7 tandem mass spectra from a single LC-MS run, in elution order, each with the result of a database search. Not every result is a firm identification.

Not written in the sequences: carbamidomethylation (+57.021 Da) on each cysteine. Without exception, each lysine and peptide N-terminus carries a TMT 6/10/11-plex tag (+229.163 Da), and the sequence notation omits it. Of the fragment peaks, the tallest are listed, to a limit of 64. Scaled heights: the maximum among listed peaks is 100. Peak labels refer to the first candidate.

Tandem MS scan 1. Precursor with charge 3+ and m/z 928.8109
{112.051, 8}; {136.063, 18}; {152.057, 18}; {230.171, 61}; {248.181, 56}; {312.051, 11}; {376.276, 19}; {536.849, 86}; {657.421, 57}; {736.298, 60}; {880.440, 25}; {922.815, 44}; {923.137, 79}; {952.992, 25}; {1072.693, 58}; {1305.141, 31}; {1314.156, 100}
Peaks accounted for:
y1: 376.276
y5: 1072.693
y5²⁺: 536.849
y7²⁺: 657.421
y12²⁺: 952.992
b5: 880.440
b10²⁺: 736.298
precursor-H2O³⁺: 922.815
precursor-NH3³⁺: 923.137
whole tag: 230.171
Top candidate: RSYEDDDDMDLQPNKQK
How sure: good, 90%
Runners-up: none close
Modified residues: only the fixed ones; Calculated monoisotopic mass: 2783.4005 Da; Mass error: +3.7 ppm

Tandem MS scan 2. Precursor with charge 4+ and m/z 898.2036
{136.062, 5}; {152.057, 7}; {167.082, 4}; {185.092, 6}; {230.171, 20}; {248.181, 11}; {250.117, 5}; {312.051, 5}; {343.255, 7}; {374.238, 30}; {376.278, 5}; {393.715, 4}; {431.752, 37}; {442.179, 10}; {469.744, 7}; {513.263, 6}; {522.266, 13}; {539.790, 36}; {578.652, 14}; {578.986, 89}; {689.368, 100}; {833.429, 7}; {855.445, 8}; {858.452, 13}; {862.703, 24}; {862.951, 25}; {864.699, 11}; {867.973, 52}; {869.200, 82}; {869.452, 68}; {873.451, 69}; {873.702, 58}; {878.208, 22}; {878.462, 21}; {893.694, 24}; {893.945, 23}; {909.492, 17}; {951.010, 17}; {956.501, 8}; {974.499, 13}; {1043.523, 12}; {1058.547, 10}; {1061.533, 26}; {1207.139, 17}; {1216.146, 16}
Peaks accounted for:
y1: 376.278
y4²⁺: 374.238
y5²⁺: 431.752
y7²⁺: 539.790
y11²⁺: 867.973
y11³⁺: 578.986
b1: 343.255
b5: 689.368
b7: 873.451
b8: 974.499
b9: 1061.533
y12-H3PO4²⁺: 909.492
y18-H3PO4²⁺: 1216.146
b7-H2O: 855.445
b9-H2O: 1043.523
precursor-H3PO4⁴⁺: 873.702
precursor-H2O⁴⁺: 893.694
precursor-NH3⁴⁺: 893.945
internal-PS-H2O: 167.082
internal-PS: 185.092
whole tag: 230.171
Top candidate: LSSGDPSTSPSLSQTT(ph)PSKDTDDQSRK
How sure: fair, 75%
Runners-up: anything else [speculative, 25%]

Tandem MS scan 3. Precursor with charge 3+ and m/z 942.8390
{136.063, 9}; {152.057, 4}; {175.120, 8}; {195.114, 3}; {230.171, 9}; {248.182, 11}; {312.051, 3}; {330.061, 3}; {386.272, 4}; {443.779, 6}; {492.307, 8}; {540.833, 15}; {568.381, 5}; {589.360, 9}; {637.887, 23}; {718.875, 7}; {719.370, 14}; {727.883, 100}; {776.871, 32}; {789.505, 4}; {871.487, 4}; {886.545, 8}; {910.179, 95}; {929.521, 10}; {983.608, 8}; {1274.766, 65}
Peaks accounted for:
y1: 175.120
y7: 789.505
y8: 886.545
y8²⁺: 443.779
y9: 983.608
y9²⁺: 492.307
y10²⁺: 540.833
y11²⁺: 589.360
y12: 1274.766
y12²⁺: 637.887
y17²⁺: 929.521
b1: 386.272
b11²⁺: 776.871
b3-H3PO4: 568.381
b6-H3PO4: 871.487
b11-H3PO4²⁺: 727.883
precursor-H3PO4³⁺: 910.179
internal-PP: 195.114
whole tag: 230.171
Top candidate: RLS(ph)SSESPQRDPPPPPPPPPLLR
How sure: tentative, 40%
Runners-up: RLSS(ph)SESPQRDPPPPPPPPPLLR [speculative, 25%]; RLSSS(ph)ESPQRDPPPPPPPPPLLR [speculative, 20%]; RLSSSES(ph)PQRDPPPPPPPPPLLR [speculative, 15%]
The doubt is over which residue is modified.

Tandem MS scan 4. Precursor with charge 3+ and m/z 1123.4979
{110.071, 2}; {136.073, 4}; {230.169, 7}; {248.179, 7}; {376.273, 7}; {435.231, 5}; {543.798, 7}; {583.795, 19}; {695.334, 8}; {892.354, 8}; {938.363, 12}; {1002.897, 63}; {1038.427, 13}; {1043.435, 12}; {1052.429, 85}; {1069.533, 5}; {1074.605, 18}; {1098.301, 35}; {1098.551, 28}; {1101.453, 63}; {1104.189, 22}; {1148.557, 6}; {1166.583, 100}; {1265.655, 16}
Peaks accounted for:
y1: 376.273
y7: 1069.533
y8: 1166.583
y8²⁺: 583.795
y9: 1265.655
b14²⁺: 938.363
b15²⁺: 1002.897
b16²⁺: 1052.429
y8-H2O: 1148.557
b16-H2O²⁺: 1043.435
whole tag: 230.169
Top candidate: RSSTS(ph)GDTEEEEEEEVVPFSSDEQK
How sure: speculative, 20%
Runners-up: RS(ph)STSGDTEEEEEEEVVPFSSDEQK [speculative, 20%]; RSS(ph)TSGDTEEEEEEEVVPFSSDEQK [speculative, 20%]; RSSTSGDT(ph)EEEEEEEVVPFSSDEQK [speculative, 15%]; anything else [speculative, 25%]
The doubt is over which residue is modified.

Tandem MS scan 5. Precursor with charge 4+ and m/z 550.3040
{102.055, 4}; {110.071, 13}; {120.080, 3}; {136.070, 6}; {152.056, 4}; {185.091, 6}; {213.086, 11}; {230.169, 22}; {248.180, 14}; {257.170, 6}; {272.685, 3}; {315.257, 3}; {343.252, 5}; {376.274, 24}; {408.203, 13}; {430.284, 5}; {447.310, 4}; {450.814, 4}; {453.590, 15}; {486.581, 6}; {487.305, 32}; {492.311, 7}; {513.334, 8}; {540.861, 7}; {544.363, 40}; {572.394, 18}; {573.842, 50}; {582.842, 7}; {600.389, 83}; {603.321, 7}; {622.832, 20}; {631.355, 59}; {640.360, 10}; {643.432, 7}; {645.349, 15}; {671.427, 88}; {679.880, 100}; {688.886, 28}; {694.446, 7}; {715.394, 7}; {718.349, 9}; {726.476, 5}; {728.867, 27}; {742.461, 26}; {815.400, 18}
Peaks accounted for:
y1: 376.274
y2: 447.310
y3: 544.363
y3²⁺: 272.685
y8²⁺: 622.832
y10²⁺: 728.867
b1: 343.252
b2: 430.284
b3: 487.305
b4: 600.389
b5: 671.427
b6: 742.461
y7-H3PO4²⁺: 492.311
y8-H3PO4²⁺: 573.842
y9-H3PO4²⁺: 631.355
y10-H3PO4²⁺: 679.880
y11-H3PO4²⁺: 715.394
a1: 315.257
a4: 572.394
a5: 643.432
internal-PD-CO: 185.091
internal-PD: 213.086
whole tag: 230.169
Top candidate: LSGLAAPDYTRLS(ph)PAK
How sure: good, 90%
Runners-up: LSGLAAPDYT(ph)RLSPAK [speculative, 10%]
The doubt is over which residue is modified.
Modified residues: phosphorylation on S13; Calculated monoisotopic mass: 2197.1914 Da; Mass error: -2.0 ppm

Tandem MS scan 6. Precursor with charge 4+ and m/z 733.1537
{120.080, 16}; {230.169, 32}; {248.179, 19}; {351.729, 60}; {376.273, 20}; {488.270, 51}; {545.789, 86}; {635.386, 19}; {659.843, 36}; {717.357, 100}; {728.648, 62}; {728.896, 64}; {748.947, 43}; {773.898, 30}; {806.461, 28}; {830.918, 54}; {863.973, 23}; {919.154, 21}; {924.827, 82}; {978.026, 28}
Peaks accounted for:
y1: 376.273
y6²⁺: 635.386
y8²⁺: 748.947
y9²⁺: 806.461
y10²⁺: 863.973
y12²⁺: 978.026
b2²⁺: 351.729
b5²⁺: 488.270
b6²⁺: 545.789
b8²⁺: 659.843
b9²⁺: 717.357
b10²⁺: 773.898
b11²⁺: 830.918
precursor-H2O⁴⁺: 728.648
precursor-NH3⁴⁺: 728.896
Imm-F: 120.080
whole tag: 230.169
Top candidate: KDASDDLDDLNFFNQKK
How sure: firm, 99%
Runners-up: none close
Modified residues: only the fixed ones; Calculated monoisotopic mass: 2928.6004 Da; Mass error: -5.0 ppm

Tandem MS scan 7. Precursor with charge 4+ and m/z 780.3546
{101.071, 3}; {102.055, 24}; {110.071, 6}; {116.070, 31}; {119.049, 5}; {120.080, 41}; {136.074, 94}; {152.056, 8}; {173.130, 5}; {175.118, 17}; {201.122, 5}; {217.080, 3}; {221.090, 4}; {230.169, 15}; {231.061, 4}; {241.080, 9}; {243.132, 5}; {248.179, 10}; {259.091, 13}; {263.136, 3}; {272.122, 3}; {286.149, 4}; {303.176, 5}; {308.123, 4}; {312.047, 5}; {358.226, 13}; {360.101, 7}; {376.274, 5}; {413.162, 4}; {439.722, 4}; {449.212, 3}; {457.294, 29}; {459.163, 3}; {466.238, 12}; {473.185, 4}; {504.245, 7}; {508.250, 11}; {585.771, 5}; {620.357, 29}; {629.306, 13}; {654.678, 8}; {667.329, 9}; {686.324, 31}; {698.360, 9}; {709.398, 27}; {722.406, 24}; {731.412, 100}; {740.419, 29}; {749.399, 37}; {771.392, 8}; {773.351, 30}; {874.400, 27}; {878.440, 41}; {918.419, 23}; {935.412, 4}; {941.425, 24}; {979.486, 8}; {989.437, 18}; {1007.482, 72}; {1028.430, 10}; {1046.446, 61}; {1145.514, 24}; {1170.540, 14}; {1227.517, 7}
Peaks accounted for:
y1: 175.118
y2: 303.176
y3: 466.238
y4: 629.306
y5: 686.324
y6: 773.351
y7: 874.400
y9: 1046.446
y10: 1145.514
b1: 358.226
b2: 457.294
b3: 620.357
b4: 749.399
b5: 878.440
b6: 1007.482
b7: 1170.540
y2-NH3: 286.149
y3-NH3: 449.212
y9-H2O: 1028.430
a6: 979.486
internal-SL: 201.122
internal-DT: 217.080
internal-YG: 221.090
internal-DD: 231.061
internal-EE-H2O: 241.080
internal-LE: 243.132
internal-EE: 259.091
internal-VY: 263.136
internal-VGD: 272.122
internal-YGS: 308.123
internal-EDD: 360.101
internal-LEDD: 473.185
Imm-Q: 101.071
Imm-E: 102.055
Imm-Y: 136.074
whole tag: 230.169
Top candidate: QVYEEEYGSSLEDDVVGDTSGYYQR with an M+1 precursor
How sure: good, 90%
Runners-up: none close
Modified residues: only the fixed ones; Calculated monoisotopic mass: 3116.3937 Da

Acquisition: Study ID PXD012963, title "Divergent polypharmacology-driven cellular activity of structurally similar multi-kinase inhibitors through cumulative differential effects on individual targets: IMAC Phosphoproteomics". Sample species: Homo sapiens. The study compares two structurally related multi-kinase inhibitors, foretinib and cabozantinib, in lung cancer cells to explain their different anticancer activity. This dataset holds IMAC phosphoproteomics of H1155 cells treated with either drug or DMSO in duplicate, with all six samples combined in one TMT 6-plex pool and split into fractions. Cleaved with trypsin. The mass spectrometer was Q Exactive.